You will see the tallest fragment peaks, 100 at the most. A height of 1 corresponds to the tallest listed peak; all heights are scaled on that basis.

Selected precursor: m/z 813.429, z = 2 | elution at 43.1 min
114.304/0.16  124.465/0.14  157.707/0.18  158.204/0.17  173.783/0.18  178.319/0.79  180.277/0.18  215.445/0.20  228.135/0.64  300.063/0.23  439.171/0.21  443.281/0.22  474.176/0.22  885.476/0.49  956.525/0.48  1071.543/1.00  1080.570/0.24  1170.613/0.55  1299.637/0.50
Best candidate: LNVEVDAAPTVDLNR (90%)
Modifications: none; Elemental formula: C69H116N20O25; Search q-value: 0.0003; Taxon: Homo sapiens; Precursor neutral mass: 1624.843 Da; Order taken from the database: L1-N2, A8-R15
Labelled peaks: 228.135 (b2) | 885.476 (y8) | 956.525 (y9) | 1071.543 (y10) | 1170.613 (y11) | 1299.637 (y12)

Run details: The sample is from Homo sapiens. Experimental condition: material: cells; strain: AGS gastric cancer cell line; extract: 3-10 kDa ultrafiltration fraction. Protein cleavage by trypsin. Instrument: Orbitrap Fusion Lumos.